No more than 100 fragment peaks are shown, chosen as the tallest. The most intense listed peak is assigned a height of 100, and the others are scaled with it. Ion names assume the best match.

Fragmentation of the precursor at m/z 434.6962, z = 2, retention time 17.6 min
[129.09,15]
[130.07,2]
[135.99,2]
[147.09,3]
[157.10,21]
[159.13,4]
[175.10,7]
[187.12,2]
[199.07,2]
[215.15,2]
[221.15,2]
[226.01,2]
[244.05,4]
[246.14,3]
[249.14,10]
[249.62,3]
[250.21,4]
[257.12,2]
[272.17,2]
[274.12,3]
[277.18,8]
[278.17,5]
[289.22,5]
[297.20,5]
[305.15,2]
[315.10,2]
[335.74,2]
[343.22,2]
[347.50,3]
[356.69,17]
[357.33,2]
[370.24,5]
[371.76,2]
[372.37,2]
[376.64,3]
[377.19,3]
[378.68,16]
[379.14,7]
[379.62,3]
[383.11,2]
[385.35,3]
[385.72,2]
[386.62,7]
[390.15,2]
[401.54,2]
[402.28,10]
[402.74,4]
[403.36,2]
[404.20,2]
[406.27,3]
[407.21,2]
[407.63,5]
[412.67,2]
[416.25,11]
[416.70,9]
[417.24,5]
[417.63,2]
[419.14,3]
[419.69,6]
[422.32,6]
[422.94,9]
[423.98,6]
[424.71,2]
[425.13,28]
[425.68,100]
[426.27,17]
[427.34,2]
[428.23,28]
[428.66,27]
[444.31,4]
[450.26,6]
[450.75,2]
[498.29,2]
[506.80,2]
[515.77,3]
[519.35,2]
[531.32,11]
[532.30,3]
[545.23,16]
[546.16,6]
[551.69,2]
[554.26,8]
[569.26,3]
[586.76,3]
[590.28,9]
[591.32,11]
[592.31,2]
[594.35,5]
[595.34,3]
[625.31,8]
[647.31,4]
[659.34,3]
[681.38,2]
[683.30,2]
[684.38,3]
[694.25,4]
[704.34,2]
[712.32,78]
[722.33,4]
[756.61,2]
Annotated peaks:
m/z 147.09: y1
m/z 425.13: y3
m/z 554.26: y4
m/z 625.31: y5
m/z 712.32: y6
m/z 356.69: y6++
m/z 157.10: b2
m/z 315.10: b4
m/z 444.31: b5
m/z 591.32: b6
m/z 722.33: b7
m/z 297.20: b4-H2O
m/z 416.25: a5
m/z 129.09: a2 or y1-H2O
m/z 425.68: parent-H2O++
m/z 592.31: b6 13C
First choice: GVSAEM[Oxidation]MK
ID confidence: 95%
Modified residues: oxidation on M6 | Elemental formula: C34H61N9O13S2 | Theoretical neutral mass: 867.3830 Da | Error: -6.0 ppm | Intensity explained: 45% | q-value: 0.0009 | Taxon: Prymnesium parvum | Order taken from the database: G1-V2

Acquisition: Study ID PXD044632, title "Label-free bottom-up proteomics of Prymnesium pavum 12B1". The sample analysed here came from Prymnesium parvum. Sample conditions: strain: 12B1; material: lyophilized cell pellet; extract: tryptic peptides (urea/SDS lysate). The digestion used trypsin. The mass spectrometer used was Orbitrap Fusion, with CID as the fragmentation method. Fragment m/z values are accurate only to about 0.5.